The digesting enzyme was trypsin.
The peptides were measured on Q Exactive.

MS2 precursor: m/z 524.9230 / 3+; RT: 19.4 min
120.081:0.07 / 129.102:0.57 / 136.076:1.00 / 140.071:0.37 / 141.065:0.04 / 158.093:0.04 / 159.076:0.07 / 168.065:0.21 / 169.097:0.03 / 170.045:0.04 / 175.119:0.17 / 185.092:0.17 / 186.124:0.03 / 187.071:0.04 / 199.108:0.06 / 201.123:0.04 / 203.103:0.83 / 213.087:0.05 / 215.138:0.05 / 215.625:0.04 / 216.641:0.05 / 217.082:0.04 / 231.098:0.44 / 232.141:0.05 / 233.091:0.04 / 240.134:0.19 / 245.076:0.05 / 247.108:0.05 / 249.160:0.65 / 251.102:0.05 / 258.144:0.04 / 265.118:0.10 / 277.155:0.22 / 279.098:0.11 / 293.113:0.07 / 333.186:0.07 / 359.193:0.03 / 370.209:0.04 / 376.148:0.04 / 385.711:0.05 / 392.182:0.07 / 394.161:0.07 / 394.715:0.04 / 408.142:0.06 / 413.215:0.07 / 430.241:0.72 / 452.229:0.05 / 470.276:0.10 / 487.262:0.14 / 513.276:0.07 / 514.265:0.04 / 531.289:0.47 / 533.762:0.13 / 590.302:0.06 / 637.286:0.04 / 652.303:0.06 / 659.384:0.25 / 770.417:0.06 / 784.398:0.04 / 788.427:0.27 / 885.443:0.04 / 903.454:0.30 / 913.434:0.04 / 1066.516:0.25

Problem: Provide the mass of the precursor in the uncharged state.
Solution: It comes to 1571.747 Da, via (m/z − 1.00728) × 3.

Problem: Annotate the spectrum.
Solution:
175.119 → y1
232.141 → y2
333.186 → y3
430.241 → y4
215.625 → y4++
531.289 → y5
659.384 → y6
788.427 → y7
394.715 → y7++
903.454 → y8
452.229 → y8++
1066.516 → y9
533.762 → y9++
590.302 → y10++
231.098 → b2
394.161 → b3
158.093 → y1-NH3
413.215 → y4-NH3
513.276 → y5-H2O
514.265 → y5-NH3
770.417 → y7-H2O
385.711 → y7-H2O++
885.443 → y8-H2O
213.087 → b2-H2O
376.148 → b3-H2O
652.303 → b5-H2O
203.103 → a2
141.065 → internal-TG-H2O
159.076 → internal-TG
199.108 → internal-TP
217.082 → internal-DE-CO
240.134 → internal-EK-H2O
245.076 → internal-DE
249.160 → internal-YL-CO
251.102 → internal-YD-CO
258.144 → internal-EK
265.118 → internal-EY-CO
277.155 → internal-YL
279.098 → internal-YD
293.113 → internal-EY
359.193 → internal-EKT
392.182 → internal-LYD
408.142 → internal-YDE
136.076 → Y immonium

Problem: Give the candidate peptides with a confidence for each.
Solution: TEYLYDEKTPTGR (99%)

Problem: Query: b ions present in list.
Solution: b2 and b3.

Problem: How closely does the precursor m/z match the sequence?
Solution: Using the theoretical m/z of 524.9229, one obtains an error of +0.3 ppm.